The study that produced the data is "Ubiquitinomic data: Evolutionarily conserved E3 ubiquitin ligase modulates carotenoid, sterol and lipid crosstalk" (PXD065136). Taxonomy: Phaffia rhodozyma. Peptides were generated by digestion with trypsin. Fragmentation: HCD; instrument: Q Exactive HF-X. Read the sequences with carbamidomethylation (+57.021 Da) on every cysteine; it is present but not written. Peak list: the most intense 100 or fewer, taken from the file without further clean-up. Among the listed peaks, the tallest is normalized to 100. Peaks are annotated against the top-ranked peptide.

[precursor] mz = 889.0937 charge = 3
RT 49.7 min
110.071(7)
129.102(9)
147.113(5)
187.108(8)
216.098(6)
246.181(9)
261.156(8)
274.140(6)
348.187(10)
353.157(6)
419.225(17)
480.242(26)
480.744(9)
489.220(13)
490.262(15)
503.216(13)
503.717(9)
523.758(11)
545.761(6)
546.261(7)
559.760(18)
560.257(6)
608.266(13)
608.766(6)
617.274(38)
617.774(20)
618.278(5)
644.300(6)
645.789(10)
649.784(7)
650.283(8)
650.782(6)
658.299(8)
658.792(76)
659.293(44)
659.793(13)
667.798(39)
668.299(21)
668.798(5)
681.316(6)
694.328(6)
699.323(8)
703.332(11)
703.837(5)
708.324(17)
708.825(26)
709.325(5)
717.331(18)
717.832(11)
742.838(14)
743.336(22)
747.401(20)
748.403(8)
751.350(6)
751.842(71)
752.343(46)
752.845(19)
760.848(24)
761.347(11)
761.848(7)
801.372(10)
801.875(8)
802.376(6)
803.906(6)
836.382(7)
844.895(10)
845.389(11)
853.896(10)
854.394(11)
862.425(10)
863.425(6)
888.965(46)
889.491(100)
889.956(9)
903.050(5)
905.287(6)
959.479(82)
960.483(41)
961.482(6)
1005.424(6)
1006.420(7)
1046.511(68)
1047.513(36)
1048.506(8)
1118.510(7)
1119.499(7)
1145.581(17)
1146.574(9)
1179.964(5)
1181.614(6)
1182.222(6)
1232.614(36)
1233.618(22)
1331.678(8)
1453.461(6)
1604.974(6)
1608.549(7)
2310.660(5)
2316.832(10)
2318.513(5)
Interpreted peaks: 147.113 = y1+; 261.156 = y3+; 348.187 = y4+; 419.225 = y5+; 490.262 = y6+; 747.401 = y9+; 862.425 = y10+; 959.479 = y11+; 480.242 = y11++; 1046.511 = y12+; 523.758 = y12++; 1145.581 = y13+; 1232.614 = y14+; 1331.678 = y15+; 216.098 = b2+; 353.157 = b3+; 1005.424 = b9+; 503.216 = b9++; 1118.510 = b10+; 559.760 = b10++; 617.274 = b11++; 667.798 = b12++; 717.331 = b13++; 760.848 = b14++; 853.896 = b16++; 129.102 = y1-H2O+; 187.108 = y2-NH3+; 608.266 = b11-H2O++; 658.792 = b12-H2O++; 708.324 = b13-H2O++; 708.825 = b13-NH3++; 751.842 = b14-H2O++; 801.372 = b15-H2O++; 844.895 = b16-H2O++; 274.140 = SVS internal; 110.071 = H immonium; 480.744 = y11++ isotope; 503.717 = b9++ isotope; 560.257 = b10++ isotope; 608.766 = b11-H2O++ isotope; 617.774 = b11++ isotope; 618.278 = b11++ 2nd isotope; 659.293 = b12-H2O++ isotope; 659.793 = b12-H2O++ 2nd isotope; 668.299 = b12++ isotope; 668.798 = b12++ 2nd isotope; 709.325 = b13-NH3++ isotope; 717.832 = b13++ isotope; 748.403 = y9+ isotope; 752.343 = b14-H2O++ isotope; 752.845 = b14-H2O++ 2nd isotope; 761.347 = b14++ isotope; 761.848 = b14++ 2nd isotope; 801.875 = b15-H2O++ isotope; 802.376 = b15-H2O++ 2nd isotope; 845.389 = b16-H2O++ isotope; 854.394 = b16++ isotope; 863.425 = y10+ isotope; 960.483 = y11+ isotope; 961.482 = y11+ 2nd isotope; 1006.420 = b9+ isotope; 1047.513 = y12+ isotope; 1146.574 = y13+ isotope; 1233.618 = y14+ isotope
Possible identities:
1. TNHHGHTGYIN[+0.9840]TVSVSPDGSLAASGGK	0.98
Modified residues: deamidation on N11
Formula: C112H173N35O41
Monoisotopic mass: 2664.2528 Da
Precursor error: +2.4 ppm
Bond coverage: 17 of 26
From protein: G protein beta subunit-like protein (A0A0F7SLI5)
Residues: 215-241
Taxon: Phaffia rhodozyma
Residues the ladder does not order: T1-N2, H4-Y9, G19-L21